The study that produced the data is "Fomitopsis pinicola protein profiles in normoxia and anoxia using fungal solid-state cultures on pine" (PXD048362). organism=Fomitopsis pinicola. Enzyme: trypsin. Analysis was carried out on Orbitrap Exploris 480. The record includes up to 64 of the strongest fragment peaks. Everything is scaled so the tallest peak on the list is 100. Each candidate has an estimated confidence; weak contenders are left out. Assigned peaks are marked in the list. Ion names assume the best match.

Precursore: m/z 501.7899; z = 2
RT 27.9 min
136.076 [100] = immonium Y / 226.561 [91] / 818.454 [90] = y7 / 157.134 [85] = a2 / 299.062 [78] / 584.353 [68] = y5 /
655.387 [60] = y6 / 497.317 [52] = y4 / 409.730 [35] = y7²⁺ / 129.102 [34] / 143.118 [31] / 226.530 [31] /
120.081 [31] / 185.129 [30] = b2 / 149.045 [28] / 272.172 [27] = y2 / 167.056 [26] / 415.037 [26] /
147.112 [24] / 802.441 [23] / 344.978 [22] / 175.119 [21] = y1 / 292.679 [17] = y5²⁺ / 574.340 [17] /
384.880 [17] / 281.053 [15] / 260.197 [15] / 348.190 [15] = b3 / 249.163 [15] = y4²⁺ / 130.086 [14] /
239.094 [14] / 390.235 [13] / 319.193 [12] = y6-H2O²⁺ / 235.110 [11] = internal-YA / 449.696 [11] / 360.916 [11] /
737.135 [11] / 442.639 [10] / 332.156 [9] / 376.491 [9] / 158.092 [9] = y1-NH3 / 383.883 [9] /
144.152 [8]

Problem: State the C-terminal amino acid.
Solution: Arginine (R).

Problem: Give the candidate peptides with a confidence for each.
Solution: ALYASPKPR
Estimated confidence: near certain

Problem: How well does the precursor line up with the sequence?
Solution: Calculated m/z 501.7902 implies an error of -0.6 ppm.

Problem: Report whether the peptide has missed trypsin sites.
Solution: None.

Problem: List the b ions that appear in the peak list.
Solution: b2 and b3.

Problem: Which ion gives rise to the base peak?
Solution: The peak at m/z 136.076 is immonium Y: the immonium ion of tyrosine.